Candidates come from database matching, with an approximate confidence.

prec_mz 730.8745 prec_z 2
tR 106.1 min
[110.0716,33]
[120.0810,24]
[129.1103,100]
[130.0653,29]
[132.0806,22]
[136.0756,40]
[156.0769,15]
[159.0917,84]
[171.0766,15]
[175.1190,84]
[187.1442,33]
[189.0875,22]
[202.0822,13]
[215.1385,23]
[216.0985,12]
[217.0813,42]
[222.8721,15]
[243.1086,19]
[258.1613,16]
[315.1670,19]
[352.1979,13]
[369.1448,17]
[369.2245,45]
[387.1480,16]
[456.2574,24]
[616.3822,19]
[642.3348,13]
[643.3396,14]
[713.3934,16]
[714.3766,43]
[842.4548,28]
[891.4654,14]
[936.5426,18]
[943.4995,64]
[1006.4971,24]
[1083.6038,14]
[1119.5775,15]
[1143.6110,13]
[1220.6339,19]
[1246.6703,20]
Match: SETSITLSWSPPR (confidence 0.99)
Modifications: none
Precursor error: +2.6 ppm
Share of listed intensity explained: 45%
Backbone bonds with an ion: 8 of 12
Protein match: Receptor-type tyrosine-protein phosphatase S (PTPRS, Q13332)
Order not shown by the fragments: S1-E2, S4-I5, L7-S8
Peak identities: y(1) at 175.1190, immonium W at 159.0917, y(8) at 943.4995, y(3) at 369.2245, b(2) at 217.0813, int. IT-CO at 187.1442, y(7) at 842.4548, y(4) at 456.2574, int. IT at 215.1385, a(2) at 189.0875, b(4)-H2O at 387.1480, y(10) at 1143.6110, y(5) at 642.3348, y(3)-NH3 at 352.1979
Probably mixed in: NQTIDFLNDNIR [z=2] - b(2) at 243.1086, y(7) at 891.4654, y(8) at 1006.4971, y(9) at 1119.5775, y(10) at 1220.6339

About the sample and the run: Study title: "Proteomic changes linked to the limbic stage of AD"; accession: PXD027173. The biological source of the sample is Homo sapiens. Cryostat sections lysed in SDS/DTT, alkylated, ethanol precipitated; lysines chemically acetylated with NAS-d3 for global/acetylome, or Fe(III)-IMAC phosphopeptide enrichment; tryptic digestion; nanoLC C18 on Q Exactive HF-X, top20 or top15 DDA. Sample conditions: material: brain tissue, entorhinal cortex; clinical group: Alzheimer's disease (Braak stage III-IV); extract: NAS-d3 chemical acetylation, unenriched peptides (global proteome and acetylome). For digestion, trypsin was used. These are HCD spectra.